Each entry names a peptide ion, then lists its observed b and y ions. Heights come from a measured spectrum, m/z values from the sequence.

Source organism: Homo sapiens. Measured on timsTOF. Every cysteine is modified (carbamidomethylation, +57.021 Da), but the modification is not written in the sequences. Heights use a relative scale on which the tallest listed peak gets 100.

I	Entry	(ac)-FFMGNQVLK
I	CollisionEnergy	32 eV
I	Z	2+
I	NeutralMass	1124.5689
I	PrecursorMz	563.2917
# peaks
(658.3882 100) [y6];(487.3239 90) [y4];(789.4287 88) [y7];(260.1969 87) [y2];(601.3668 63) [y5];(767.3181 60) [b6];(337.1547 49) [b2];(525.2166 42) [b4];
(936.4971 40) [y8]

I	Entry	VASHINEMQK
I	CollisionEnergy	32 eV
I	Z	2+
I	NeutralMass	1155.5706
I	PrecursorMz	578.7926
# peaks
(535.2545 100) [y4];(258.1448 82) [b3];(899.4404 71) [y7];(1010.4724 62) [b9];(406.2119 61) [y3];(508.2878 58) [b5];(649.2974 48) [y5];(1057.5095 46) [y9];
(882.4138 38) [b8];(986.4724 38) [y8];(622.3307 38) [b6];(751.3734 32) [b7];(762.3815 29) [y6];(395.2037 24) [b4]

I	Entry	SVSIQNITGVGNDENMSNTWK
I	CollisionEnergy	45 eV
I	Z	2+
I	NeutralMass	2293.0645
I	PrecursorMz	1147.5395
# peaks
(548.2827 100) [y4];(843.4570 72) [b8];(629.3253 66) [b6];(1056.5684 65) [b11];(1552.6697 55) [y14];(1170.6113 50) [b12];(1451.6219 44) [y13];(1295.5321 40) [y11];
(999.5469 32) [b10];(1394.6005 25) [y12];(742.4094 24) [b7]

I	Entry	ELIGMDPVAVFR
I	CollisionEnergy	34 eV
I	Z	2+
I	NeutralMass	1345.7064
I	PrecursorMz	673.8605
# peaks
(688.4141 100) [y6];(991.5030 44) [y9];(803.4410 44) [y7];(1104.5870 32) [y10];(243.1339 23) [b2];(356.2180 21) [b3];(1172.6021 18) [b11];(934.4815 17) [y8];
(591.3613 15) [y5];(756.3597 14) [b7];(544.2800 14) [b5];(322.1874 13) [y2];(1217.6711 12) [y11];(1025.5336 12) [b10];(659.3069 11) [b6];(421.2558 11) [y3];
(492.2929 11) [y4];(855.4280 9) [b8];(413.2395 9) [b4];(926.4652 5) [b9]

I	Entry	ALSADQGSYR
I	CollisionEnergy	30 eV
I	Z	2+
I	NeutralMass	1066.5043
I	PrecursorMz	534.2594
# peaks
(883.3904 100) [y8];(643.3046 74) [b7];(482.2358 51) [y4];(272.1605 50) [b3];(996.4745 45) [y9];(796.3584 44) [y7];(610.2944 34) [y5];(725.3213 30) [y6];
(425.2143 28) [y3];(893.4000 28) [b9]

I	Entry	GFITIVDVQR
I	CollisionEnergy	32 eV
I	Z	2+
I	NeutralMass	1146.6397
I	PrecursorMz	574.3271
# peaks
(830.4730 100) [y7];(616.3413 81) [y5];(729.4254 44) [y6];(517.2729 39) [y4];(402.2459 31) [y3];(318.1812 30) [b3];(532.3130 20) [b5];(943.5571 20) [y8];
(303.1775 19) [y2];(419.2289 17) [b4]